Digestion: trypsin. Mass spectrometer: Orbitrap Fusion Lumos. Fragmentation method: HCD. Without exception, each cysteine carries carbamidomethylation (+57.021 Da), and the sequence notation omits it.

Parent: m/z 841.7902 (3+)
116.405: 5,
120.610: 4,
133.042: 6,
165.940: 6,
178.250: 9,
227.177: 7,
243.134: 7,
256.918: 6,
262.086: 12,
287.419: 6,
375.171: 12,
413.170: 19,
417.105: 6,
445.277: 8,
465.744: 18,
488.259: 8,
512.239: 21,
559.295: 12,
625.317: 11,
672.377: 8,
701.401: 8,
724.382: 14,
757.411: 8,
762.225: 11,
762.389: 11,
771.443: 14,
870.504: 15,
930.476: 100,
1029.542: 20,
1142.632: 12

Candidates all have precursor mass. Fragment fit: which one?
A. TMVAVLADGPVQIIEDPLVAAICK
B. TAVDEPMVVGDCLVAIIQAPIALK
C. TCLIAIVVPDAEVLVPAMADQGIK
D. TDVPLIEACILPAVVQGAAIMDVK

C; TCLIAIVVPDAEVLVPAMADQGIK.

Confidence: near certain, 99%
Interpreted peaks:
y9 930.48
int. PDAEV 512.24
y10 1029.54
int. PDAE 413.17
y9^2 465.74
b8 870.50
b7 771.44
b3 375.17
b2 262.09
y11 1142.63
b5 559.30
int. PDAEVL 625.32
y7 762.39
b4 488.26
b6 672.38
y4 445.28
int. LI 227.18
imm. C(cam) 133.04